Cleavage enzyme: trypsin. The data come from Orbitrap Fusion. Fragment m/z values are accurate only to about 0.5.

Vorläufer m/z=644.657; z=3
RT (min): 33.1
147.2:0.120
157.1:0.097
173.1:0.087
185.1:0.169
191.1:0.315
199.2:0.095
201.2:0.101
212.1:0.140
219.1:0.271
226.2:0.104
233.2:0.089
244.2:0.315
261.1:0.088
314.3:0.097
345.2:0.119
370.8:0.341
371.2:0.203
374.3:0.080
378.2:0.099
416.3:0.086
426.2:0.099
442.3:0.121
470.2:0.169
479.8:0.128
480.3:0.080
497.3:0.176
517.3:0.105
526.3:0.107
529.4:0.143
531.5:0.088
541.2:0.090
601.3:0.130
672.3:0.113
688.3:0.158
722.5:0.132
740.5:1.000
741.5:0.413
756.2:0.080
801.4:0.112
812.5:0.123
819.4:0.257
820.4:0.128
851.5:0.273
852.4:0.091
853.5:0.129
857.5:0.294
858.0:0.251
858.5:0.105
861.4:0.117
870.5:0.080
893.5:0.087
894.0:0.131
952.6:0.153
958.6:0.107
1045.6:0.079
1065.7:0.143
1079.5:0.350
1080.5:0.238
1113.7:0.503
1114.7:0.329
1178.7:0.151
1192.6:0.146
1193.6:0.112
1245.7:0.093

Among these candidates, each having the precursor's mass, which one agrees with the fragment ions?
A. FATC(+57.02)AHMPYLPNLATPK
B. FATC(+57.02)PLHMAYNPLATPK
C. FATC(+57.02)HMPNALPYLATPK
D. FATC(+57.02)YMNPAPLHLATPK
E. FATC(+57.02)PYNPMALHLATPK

A

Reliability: very strong
Peak assignments: 147.2 -> y1, 244.2 -> y2, 345.2 -> y3, 416.3 -> y4, 529.4 -> y5, 740.5 -> y7, 370.8 -> y7++, 853.5 -> y8, 1113.7 -> y10, 857.5 -> y15++, 219.1 -> b2, 480.3 -> b4, 688.3 -> b6, 819.4 -> b7, 1079.5 -> b9, 1192.6 -> b10, 226.2 -> y2-H2O, 722.5 -> y7-H2O, 201.2 -> b2-H2O, 801.4 -> b7-H2O, 531.5 -> b9-H2O++, 191.1 -> a2, 741.5 -> y7 13C, 820.4 -> b7 13C, 1080.5 -> b9 13C, 1114.7 -> y10 13C, 1193.6 -> b10 13C